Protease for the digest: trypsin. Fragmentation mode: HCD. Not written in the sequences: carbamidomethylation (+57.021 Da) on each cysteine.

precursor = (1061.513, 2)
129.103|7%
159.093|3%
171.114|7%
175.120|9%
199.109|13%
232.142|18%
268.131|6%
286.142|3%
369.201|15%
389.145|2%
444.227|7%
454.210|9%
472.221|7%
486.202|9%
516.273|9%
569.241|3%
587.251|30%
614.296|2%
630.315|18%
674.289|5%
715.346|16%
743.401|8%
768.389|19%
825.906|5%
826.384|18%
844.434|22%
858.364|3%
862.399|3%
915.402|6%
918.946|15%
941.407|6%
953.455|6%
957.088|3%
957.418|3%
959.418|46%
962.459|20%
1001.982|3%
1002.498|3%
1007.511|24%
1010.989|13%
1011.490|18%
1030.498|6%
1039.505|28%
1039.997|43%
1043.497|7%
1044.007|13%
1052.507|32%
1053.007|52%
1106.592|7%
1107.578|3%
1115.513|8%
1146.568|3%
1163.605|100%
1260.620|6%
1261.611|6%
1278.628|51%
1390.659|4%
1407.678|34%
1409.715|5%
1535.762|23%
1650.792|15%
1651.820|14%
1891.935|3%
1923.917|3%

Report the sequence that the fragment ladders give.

The 2+ precursor at m/z 1061.513 corresponds to a neutral mass of 2121.011 Da.

y series, read from the C-terminus, starting from water plus a proton (19.018):
y1 175.120: +156.102 = R
y2 232.142: +57.022 = G
y3 369.201: +137.059 = H
y4 516.273: +147.072 = F
y5 630.315: +114.042 = N
y6 743.401: +113.086 = L/I
y8 1007.511: +264.110 = possibly T + Y
y9 1106.592: +99.081 = V
y10 1163.605: +57.013 = G
y11 1278.628: +115.023 = a mass that would fit D
y12 1407.678: +129.050 = E
y13 1535.762: +128.084 = K
y14 1650.792: +115.030 = D
y16 1923.917: +273.125 = possibly C(+57.02) + L/I, or S + W
Gap from the last y ion to MH+: 198.10 = possibly P + T

With a proton (1.007) as the starting point, the b ladder from the N-terminus reads:
b2 199.109: +198.102 = possibly P + T
b3 286.142: +87.033 = S
b4 472.221: +186.079 = W
b5 587.251: +115.030 = D
b6 715.346: +128.095 = K
b8 959.418: +244.072 = possibly D + E, or M(+15.99) + P
b(n) 1115.513: +156.095 = possibly R, or G + V

These steps get as far as [198.102]SWDKE[115.023]GV[264.110]LNFHGR, leaving the gaps open. Leu and Ile weigh the same, so both are written L.

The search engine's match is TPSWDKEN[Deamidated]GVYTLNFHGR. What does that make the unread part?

Gap 198.102 -> TP (198.100)
Gap 115.023 -> N[Deamidated] (115.027)
Gap 264.110 -> YT (264.111)
Peptide mass: 2120.992 Da (calculated).

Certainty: secure
Identified fragments: 159.093: W immonium | 171.114: a2 | 175.120: y1 | 199.109: b2 | 232.142: y2 | 268.131: b3-H2O | 286.142: b3 | 369.201: y3 | 389.145: internal SWD | 444.227: a4 | 454.210: b4-H2O | 472.221: b4 | 486.202: internal PSWD | 516.273: y4 | 569.241: b5-H2O | 587.251: b5 | 614.296: internal PSWDK | 630.315: y5 | 715.346: b6 | 743.401: y6 | 768.389: y13++ | 825.906: y14++ | 826.384: b7-H2O | 918.946: y15++ | 941.407: b8-H2O | 953.455: y16-H2O++ | 959.418: b8 | 962.459: y16++ | 1001.982: y17-H2O++ | 1007.511: y8 | 1010.989: y17++ | 1011.490: y17++ isotope | 1052.507: precursor-H2O++ | 1053.007: precursor-NH3++ | 1106.592: y9 | 1115.513: b10 | 1146.568: y10-NH3 | 1163.605: y10 | 1260.620: y11-H2O | 1261.611: y11-NH3 | 1278.628: y11 | 1390.659: y12-NH3 | 1407.678: y12 | 1535.762: y13 | 1650.792: y14 | 1923.917: y16